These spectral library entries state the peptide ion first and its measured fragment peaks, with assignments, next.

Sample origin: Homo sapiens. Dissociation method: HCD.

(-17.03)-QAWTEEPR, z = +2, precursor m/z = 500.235
> pk 129.103 3
> pk 130.066 40
> pk 132.082 6
> pk 136.077 2
> pk 147.114 2
> pk 153.067 2
> pk 155.083 6 a2
> pk 158.094 2 y1-NH3
> pk 159.093 72 imm W
> pk 170.061 5
> pk 171.078 2
> pk 175.120 12 y1
> pk 182.094 2
> pk 183.078 5 b2
> pk 187.088 25
> pk 203.104 3 internal-TE-CO
> pk 213.088 4 internal-TE-H2O
> pk 231.099 4 internal-TE
> pk 243.114 4
> pk 253.100 2
> pk 254.163 3 y2-H2O
> pk 255.147 11 y2-NH3
> pk 260.142 6 internal-WT-CO
> pk 267.118 2
> pk 271.109 3
> pk 272.174 100 y2
> pk 288.136 3 internal-WT
> pk 310.178 2
> pk 323.138 2
> pk 335.137 9
> pk 341.156 8
> pk 341.664 7
> pk 351.148 2 b3-H2O
> pk 353.147 4
> pk 360.143 2 internal-TEE
> pk 366.182 2
> pk 369.159 14 b3
> pk 383.208 6 y3-H2O
> pk 386.688 2
> pk 391.680 5
> pk 400.687 9 y6-NH3²⁺
> pk 401.219 32 y3
> pk 424.197 2
> pk 432.701 3
> pk 452.196 13 b4-H2O
> pk 470.209 6 b4
> pk 490.755 2
> pk 491.239 2
> pk 512.251 7 y4-H2O
> pk 530.262 54 y4
> pk 581.240 3 b5-H2O
> pk 587.283 2
> pk 599.298 3
> pk 613.300 4 y5-H2O
> pk 631.310 81 y5
> pk 641.296 2
> pk 671.308 2
> pk 682.321 2
> pk 686.328 6
> pk 799.418 4
> pk 800.408 2
> pk 817.394 5 y6
> pk 834.386 2
> pk 852.390 24
ID confidence: very high, 99%